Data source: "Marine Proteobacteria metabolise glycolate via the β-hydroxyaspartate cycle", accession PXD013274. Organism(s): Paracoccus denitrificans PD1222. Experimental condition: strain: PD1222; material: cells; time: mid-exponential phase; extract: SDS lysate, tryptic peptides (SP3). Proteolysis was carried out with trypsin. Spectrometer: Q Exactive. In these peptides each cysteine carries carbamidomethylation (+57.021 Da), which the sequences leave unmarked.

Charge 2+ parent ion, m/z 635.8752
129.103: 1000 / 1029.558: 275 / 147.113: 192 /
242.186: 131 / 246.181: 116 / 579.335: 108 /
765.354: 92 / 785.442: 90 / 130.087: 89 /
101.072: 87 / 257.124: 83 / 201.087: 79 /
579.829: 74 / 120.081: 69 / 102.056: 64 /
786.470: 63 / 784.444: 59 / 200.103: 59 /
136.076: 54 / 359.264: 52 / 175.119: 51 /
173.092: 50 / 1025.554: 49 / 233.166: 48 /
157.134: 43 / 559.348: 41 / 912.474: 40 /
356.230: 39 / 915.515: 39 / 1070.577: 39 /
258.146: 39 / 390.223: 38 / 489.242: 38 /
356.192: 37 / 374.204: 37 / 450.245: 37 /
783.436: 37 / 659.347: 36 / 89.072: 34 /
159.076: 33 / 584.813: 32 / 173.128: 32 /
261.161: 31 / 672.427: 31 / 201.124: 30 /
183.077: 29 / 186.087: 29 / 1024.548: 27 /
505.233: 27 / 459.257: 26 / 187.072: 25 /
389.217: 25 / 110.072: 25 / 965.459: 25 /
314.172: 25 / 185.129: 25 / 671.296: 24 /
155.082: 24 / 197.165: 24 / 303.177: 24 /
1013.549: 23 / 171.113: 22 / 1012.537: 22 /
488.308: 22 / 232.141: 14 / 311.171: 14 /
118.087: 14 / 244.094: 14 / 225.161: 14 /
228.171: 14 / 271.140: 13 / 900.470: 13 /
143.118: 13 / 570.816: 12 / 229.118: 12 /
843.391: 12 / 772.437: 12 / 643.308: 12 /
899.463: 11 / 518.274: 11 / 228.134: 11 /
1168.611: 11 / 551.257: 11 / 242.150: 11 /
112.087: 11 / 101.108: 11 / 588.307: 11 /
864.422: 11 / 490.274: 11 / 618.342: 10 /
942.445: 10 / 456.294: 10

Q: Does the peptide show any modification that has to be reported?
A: The answer is no.

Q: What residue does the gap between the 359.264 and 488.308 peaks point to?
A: Delta = 129.044; match: glutamate (E) (residue mass 129.043).

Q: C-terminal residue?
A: Lysine (K).

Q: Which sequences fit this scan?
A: LKNENLAEIVK - 99%

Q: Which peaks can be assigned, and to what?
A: {"147.11": "y1", "246.18": "y2", "359.26": "y3", "488.31": "y4", "559.35": "y5", "672.43": "y6", "786.47": "y7", "915.52": "y8", "1029.56": "y9", "579.34": "y10^2", "242.19": "b2", "356.23": "b3", "783.44": "b7", "912.47": "b8", "1025.55": "b9", "129.10": "y1-18", "130.09": "y1-17", "228.17": "y2-18", "1012.54": "y9-17", "570.82": "y10-17^2", "225.16": "b2-17", "314.17": "int(LAE)", "101.11": "K immonium", "102.06": "E immonium", "1013.55": "y9-17+i"}

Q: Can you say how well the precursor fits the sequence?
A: The computed m/z is 635.8719; the error is therefore +5.2 ppm.

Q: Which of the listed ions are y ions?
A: y1, y2, y3, y4, y5, y6, y7, y8, y9 and y10.